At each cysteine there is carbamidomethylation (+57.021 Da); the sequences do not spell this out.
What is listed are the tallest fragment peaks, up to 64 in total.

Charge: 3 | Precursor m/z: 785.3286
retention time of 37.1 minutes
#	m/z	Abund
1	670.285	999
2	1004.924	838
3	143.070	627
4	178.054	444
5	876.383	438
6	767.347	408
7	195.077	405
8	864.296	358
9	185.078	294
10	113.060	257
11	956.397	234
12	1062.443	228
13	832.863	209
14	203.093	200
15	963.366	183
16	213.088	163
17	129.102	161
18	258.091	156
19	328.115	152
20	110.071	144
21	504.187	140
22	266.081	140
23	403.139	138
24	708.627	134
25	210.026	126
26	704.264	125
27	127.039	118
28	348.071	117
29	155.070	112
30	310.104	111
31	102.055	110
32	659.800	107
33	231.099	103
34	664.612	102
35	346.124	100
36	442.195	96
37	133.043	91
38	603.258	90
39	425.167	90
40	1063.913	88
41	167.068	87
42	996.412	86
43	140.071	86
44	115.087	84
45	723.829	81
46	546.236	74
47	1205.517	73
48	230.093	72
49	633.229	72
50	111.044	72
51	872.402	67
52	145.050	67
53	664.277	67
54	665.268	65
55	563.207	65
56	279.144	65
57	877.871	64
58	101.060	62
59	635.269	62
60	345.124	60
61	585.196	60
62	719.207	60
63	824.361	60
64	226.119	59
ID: ETDPCSMSQLNKVCAETHCS
P(correct): 0.90
Could also be: none
Chemical formula: C91H148N28O37S4; Calculated mass: 2352.9443 Da; Error: +8.3 ppm; Share of listed intensity explained: 60%; Bonds covered: 17 of 19; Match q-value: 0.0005; Protein match: Mucin-6 (MUC6, Q6W4X9); Position in protein: 574-593; Taxon: Homo sapiens; Stretches of unproven order: E1-T2, C19-S20
Peaks accounted for:
ion	m/z
a1	102.055
imm(H)	110.071
imm(C(cam))	133.043
b2-H2O	213.088
b2	231.099
int(PC)	258.091
y2	266.081
b3-H2O	328.115
int(PCS)	345.124
b3	346.124
y3	403.139
b4-H2O	425.167
y4	504.187
y9^2+	546.236
b5-H2O	585.196
y10^2+	603.258
y5	633.229
y11^2+	659.800
y17^3+	670.285
y6	704.264
y18^3+	708.627
y12^2+	723.829
y13^2+	767.347
y14-NH3^2+	824.361
y14^2+	832.863
y7	864.296
y15^2+	876.383
y16^2+	956.397
y8	963.366
y17-NH3^2+	996.412
y17^2+	1004.924
y18^2+	1062.443
y10	1205.517

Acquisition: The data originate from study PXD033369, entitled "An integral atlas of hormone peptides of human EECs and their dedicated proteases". Sample from Homo sapiens. The sample: genotype: wild type. The peptides were not produced by a protease digestion step. The instrument was Orbitrap Exploris 480.